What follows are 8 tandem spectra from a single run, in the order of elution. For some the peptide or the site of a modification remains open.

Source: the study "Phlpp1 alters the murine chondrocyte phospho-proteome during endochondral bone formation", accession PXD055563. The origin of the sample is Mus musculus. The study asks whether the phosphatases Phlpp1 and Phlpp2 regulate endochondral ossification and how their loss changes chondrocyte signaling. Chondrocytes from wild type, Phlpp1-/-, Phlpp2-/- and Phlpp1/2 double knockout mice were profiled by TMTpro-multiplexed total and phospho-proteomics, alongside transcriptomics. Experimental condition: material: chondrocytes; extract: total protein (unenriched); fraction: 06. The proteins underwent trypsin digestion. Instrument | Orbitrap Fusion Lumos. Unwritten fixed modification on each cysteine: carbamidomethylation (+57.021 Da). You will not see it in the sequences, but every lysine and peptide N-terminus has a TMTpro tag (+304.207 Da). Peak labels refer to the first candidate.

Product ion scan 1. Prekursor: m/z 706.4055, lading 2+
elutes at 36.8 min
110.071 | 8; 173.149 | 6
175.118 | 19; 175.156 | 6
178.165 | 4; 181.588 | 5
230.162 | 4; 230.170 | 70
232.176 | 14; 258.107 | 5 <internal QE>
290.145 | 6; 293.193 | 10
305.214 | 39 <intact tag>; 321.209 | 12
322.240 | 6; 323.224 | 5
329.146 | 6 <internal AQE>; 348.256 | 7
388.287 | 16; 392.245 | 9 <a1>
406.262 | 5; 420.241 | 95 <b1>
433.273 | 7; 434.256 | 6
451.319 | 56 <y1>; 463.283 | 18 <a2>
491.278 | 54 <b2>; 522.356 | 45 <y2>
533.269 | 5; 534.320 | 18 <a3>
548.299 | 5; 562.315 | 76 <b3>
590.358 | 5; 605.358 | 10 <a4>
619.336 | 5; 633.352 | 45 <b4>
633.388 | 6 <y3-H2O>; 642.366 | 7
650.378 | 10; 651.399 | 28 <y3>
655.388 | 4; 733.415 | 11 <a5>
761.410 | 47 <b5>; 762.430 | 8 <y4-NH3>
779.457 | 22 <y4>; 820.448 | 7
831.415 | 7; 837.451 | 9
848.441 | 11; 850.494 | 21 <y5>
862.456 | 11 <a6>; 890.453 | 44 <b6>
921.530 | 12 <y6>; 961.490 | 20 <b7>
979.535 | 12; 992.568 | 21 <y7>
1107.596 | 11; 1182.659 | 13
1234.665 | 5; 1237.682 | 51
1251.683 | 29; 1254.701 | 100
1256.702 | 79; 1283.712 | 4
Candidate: DAAAQEAK
Conf.: 99%
Theoretical neutral mass: 1410.7964 Da; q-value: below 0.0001; Precursor neutral mass: 1410.796 Da; Order not shown by the fragments: none

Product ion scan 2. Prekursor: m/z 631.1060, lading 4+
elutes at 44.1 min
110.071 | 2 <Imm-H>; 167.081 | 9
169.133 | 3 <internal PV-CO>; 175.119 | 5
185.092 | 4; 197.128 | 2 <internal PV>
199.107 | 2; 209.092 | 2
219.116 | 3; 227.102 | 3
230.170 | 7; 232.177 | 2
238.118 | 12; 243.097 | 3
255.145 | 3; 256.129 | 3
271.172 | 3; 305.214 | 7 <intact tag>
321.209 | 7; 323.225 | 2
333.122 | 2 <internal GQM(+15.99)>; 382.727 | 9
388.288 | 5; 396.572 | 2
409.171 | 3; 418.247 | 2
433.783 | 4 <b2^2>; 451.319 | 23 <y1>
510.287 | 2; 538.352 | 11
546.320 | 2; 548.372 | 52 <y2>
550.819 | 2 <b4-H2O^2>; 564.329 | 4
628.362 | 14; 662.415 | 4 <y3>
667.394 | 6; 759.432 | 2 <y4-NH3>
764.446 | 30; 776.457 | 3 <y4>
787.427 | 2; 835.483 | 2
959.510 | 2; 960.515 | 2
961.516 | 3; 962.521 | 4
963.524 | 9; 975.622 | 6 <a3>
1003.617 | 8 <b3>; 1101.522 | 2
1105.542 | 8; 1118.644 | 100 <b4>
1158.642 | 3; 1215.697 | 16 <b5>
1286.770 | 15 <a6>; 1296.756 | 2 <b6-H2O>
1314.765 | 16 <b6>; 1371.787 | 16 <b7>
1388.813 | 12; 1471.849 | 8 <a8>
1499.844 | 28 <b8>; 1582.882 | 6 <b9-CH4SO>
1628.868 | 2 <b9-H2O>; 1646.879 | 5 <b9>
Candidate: KEHDPVGQM(+15.99)VNNPK
Conf.: 99%
Theoretical neutral mass: 2520.3940 Da; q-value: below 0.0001; Taxon: Mus musculus; Precursor neutral mass: 2520.395 Da; Order not shown by the fragments: K1-E2

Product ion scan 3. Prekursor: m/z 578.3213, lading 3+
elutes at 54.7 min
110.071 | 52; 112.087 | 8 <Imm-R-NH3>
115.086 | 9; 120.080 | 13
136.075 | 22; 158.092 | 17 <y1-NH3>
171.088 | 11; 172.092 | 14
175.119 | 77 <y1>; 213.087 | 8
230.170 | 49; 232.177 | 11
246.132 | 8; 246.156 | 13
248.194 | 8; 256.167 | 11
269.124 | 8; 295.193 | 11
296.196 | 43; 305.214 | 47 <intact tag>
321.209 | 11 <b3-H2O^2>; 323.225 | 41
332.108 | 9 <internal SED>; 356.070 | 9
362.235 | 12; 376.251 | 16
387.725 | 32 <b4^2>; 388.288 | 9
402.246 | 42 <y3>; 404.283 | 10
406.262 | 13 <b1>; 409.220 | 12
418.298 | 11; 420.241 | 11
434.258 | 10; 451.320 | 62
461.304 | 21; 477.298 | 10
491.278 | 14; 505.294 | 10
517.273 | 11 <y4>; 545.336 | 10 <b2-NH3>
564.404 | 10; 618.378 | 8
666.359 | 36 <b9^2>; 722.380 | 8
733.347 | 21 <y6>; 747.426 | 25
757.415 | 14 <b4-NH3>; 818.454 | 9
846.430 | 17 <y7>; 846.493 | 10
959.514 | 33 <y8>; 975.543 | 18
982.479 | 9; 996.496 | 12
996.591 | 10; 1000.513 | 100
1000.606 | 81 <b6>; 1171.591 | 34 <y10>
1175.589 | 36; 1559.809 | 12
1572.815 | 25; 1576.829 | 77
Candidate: TRPDLISEDVQR
Conf.: 99%
Theoretical neutral mass: 1731.9440 Da; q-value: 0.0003; Taxon: Mus musculus; Precursor neutral mass: 1731.942 Da; Order not shown by the fragments: P3-D4, S7-E8, V10-Q11

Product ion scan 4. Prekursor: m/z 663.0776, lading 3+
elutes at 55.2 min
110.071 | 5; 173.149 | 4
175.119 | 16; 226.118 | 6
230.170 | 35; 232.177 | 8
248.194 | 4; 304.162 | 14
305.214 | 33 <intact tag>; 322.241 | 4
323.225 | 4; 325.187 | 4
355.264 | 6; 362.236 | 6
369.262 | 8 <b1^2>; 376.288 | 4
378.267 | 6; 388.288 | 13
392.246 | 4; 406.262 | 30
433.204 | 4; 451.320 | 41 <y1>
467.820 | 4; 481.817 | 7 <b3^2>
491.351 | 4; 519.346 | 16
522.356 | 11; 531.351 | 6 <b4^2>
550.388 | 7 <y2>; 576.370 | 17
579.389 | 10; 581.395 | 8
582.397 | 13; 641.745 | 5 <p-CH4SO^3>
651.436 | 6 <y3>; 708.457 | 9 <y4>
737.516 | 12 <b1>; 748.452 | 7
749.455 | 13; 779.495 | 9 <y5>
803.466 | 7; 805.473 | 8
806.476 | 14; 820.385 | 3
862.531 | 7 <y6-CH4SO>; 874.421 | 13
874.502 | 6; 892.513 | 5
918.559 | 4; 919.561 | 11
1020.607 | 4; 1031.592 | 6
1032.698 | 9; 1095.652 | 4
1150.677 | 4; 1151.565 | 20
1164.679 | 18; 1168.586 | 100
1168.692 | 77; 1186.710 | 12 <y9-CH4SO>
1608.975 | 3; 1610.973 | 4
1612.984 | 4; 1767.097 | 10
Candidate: KPQVM(+15.99)AGTVK
Conf.: 90%
Theoretical neutral mass: 1986.2118 Da; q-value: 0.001; Taxon: Mus musculus; Precursor neutral mass: 1986.211 Da; Order not shown by the fragments: P2-Q3

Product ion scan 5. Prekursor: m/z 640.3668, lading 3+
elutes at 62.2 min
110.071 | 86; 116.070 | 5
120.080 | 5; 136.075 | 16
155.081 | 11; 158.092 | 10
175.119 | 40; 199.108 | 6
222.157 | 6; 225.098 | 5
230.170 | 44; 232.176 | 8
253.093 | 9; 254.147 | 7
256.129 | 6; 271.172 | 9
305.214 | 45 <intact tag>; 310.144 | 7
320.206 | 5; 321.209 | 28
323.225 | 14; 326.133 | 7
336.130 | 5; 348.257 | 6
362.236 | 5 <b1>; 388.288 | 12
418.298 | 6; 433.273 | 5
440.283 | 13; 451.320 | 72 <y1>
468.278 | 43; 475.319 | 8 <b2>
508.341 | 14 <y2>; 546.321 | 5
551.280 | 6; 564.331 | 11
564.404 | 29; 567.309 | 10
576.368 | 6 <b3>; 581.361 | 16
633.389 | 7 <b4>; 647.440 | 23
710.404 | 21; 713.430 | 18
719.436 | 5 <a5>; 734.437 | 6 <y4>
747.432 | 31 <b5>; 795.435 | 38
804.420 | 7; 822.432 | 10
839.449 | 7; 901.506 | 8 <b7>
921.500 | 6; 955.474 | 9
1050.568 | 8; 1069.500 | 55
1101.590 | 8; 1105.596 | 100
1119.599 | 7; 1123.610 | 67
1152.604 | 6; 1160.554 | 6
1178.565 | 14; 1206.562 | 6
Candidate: GLTGNPGVQGPEGK
Conf.: 90%
Theoretical neutral mass: 1918.0769 Da; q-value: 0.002; Taxon: Mus musculus; Precursor neutral mass: 1918.079 Da; Order not shown by the fragments: P6-G7, V8-G10, P11-E12
Likely co-fragmented peptide: YLEEDDHM(+15.99)IK (3+), giving y2 (564.404) | b2 (581.361) | b3 (710.404) | b4 (839.449) | b6 (1069.500) | b7 (1206.562)

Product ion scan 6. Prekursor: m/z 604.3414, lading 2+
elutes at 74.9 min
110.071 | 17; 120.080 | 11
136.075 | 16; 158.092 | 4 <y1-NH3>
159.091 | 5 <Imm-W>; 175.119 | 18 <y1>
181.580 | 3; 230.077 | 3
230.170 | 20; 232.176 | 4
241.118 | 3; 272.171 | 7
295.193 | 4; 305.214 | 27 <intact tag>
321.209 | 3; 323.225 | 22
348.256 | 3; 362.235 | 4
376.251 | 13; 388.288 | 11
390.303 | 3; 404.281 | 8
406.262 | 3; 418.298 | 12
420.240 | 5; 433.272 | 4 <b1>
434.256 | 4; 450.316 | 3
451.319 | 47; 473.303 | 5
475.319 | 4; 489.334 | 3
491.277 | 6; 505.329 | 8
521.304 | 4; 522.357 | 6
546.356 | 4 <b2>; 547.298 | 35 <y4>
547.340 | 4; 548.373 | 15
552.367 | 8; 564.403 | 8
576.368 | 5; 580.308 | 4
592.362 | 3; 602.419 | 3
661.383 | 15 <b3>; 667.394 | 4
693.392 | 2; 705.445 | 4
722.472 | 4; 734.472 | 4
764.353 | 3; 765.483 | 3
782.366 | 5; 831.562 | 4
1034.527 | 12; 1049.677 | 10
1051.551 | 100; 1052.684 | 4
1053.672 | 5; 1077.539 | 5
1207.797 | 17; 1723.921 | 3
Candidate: QLDWSVR
Conf.: 50%
Close rivals: LQDQPFR - 25%; other - 25%
Precursor neutral mass: 1206.668 Da

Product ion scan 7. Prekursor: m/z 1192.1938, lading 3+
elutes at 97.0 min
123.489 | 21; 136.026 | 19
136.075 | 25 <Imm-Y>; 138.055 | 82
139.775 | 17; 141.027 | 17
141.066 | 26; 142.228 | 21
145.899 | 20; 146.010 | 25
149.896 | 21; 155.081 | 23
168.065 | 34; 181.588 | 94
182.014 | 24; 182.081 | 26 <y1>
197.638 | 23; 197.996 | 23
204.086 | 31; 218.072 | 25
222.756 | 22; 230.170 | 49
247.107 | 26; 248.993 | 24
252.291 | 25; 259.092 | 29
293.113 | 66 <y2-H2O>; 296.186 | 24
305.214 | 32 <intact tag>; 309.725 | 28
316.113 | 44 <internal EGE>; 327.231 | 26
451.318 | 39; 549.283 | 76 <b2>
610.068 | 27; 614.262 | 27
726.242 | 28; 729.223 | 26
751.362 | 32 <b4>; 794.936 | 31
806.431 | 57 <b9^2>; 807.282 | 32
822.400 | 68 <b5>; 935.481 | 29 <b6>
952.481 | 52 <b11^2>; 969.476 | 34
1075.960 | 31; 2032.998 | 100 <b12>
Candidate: EDMAALEKDYEEVGADSAEGDDEGEEY
Conf.: 90%
Theoretical neutral mass: 3573.5598 Da; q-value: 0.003; Taxon: Mus musculus; Precursor neutral mass: 3573.560 Da; Order not shown by the fragments: E1-D2, M3-A4, E7-D9, Y10-E11, V13-E26

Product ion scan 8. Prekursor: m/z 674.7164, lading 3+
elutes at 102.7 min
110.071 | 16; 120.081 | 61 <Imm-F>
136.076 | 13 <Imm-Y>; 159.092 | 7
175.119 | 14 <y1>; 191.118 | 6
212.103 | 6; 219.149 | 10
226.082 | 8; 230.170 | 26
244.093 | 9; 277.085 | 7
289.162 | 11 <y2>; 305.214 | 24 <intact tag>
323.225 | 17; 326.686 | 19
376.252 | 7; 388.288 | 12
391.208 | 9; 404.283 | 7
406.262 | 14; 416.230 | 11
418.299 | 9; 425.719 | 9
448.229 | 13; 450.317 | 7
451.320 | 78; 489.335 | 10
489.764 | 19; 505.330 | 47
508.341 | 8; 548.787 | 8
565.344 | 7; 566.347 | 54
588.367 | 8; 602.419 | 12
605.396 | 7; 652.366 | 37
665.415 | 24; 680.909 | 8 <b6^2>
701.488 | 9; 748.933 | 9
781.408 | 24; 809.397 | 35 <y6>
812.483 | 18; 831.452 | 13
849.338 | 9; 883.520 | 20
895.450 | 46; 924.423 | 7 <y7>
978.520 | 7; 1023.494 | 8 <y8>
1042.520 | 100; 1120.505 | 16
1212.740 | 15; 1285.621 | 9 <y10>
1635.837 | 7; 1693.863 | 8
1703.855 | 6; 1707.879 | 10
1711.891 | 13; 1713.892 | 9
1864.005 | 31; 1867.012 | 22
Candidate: KYVVDFLMENR
Conf.: 90%
Theoretical neutral mass: 2021.1265 Da; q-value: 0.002; Taxon: Mus musculus; Precursor neutral mass: 2021.127 Da; Order not shown by the fragments: Y2-V3, L7-E9
Likely co-fragmented peptide: TVM(+15.99)ENFVAFVDK (3+), giving y1 (451.320) | b2 (505.330) | y2 (566.347) | b3 (652.366) | y3 (665.415) | b4 (781.408) | y4 (812.483) | y5 (883.520) | b5 (895.450) | b6 (1042.520)